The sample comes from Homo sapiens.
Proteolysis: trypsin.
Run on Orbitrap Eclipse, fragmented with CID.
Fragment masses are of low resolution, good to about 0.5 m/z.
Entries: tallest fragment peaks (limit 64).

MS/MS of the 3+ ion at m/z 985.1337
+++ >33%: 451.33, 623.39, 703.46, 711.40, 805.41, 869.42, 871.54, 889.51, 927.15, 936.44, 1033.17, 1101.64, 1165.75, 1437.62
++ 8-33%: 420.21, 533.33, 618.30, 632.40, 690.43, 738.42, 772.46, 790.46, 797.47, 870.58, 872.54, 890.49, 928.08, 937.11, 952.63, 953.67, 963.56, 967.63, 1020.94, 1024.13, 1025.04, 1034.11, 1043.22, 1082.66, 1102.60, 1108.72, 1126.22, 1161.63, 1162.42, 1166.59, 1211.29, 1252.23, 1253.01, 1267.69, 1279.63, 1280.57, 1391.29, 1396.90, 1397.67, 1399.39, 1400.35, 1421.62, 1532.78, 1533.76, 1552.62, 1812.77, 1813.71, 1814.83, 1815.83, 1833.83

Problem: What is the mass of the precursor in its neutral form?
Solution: Computed: 2952.379 Da. Method: (m/z − 1.00728) × 3.

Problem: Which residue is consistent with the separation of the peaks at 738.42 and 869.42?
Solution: A difference of 131.00 is observed; it matches methionine (M), residue mass 131.04.

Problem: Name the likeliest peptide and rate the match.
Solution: (tmtpro)-DLVASVPDMQGDGEDNHMDGDK(tmtpro)
Estimated confidence: near certain, 99%

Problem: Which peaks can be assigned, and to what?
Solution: [(1033.17, "y16^2+"), (927.15, "y14^2+"), (871.54, "b6-H2O"), (889.51, "b6"), (711.40, "y10^2+"), (623.39, "y3"), (1165.75, "b19^2+"), (869.42, "y5"), (703.46, "b4"), (451.33, "y1"), (1101.64, "b8"), (533.33, "b2"), (1252.23, "b21^2+"), (632.40, "b3"), (738.42, "y4"), (797.47, "y12^2+"), (790.46, "b5"), (1043.22, "b17^2+"), (1532.78, "b12"), (1267.69, "y21^2+"), (1161.63, "y19^2+"), (890.49, "b6 isotope"), (772.46, "b5-H2O"), (872.54, "b6-H2O isotope"), (1815.83, "b15-H2O"), (1533.76, "b12 isotope"), (1108.72, "b18^2+"), (1102.60, "b8 isotope"), (1211.29, "y20^2+"), (420.21, "b1"), (1126.22, "y18^2+"), (1421.62, "y10"), (870.58, "y5 isotope"), (1082.66, "y17^2+"), (1024.13, "y16-H2O^2+"), (1833.83, "b15"), (618.30, "y8^2+ or y14^3+")]

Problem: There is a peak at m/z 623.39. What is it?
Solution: Assignment for m/z 623.39: y3, i.e. the last 3 residues (GDK), charge 1+.

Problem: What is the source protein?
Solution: Dr1-associated corepressor (DRAP1, Q14919), residues 85 to 106.

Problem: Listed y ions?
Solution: y1, y3, y4, y5, y10, y12, y14, y16, y17, y18, y19, y20 and y21.

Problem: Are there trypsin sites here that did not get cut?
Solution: No, none.